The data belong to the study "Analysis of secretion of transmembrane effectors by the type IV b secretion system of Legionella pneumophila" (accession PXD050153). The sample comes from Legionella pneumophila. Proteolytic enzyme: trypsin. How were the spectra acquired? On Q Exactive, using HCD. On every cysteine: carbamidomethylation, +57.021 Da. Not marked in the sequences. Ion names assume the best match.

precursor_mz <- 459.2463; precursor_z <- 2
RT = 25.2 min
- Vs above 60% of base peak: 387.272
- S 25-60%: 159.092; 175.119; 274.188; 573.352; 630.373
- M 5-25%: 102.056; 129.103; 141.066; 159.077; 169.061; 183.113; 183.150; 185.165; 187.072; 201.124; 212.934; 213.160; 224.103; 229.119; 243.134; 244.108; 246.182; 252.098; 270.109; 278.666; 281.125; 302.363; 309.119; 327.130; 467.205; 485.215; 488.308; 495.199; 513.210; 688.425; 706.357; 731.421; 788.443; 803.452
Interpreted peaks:
- 102.056: a1
- 159.077: a2
- 159.092: imm. W
- 169.061: b2-H2O
- 175.119: y1
- 185.165: int(LV-CO)
- 187.072: b2
- 213.160: int(LV)
- 244.108: int(GW)
- 270.109: b3-H2O
- 274.188: y2
- 278.666: y4-NH3 2+
- 327.130: b4-H2O
- 387.272: y3
- 513.210: b5-H2O
- 573.352: y4
- 630.373: y5
- 731.421: y6
- 788.443: y7
Best candidate: EGTGWLVR
How sure: high
Precursor mass error: +1.5 ppm
Matched intensity: 70%
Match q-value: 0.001
Observed mass: 916.478 Da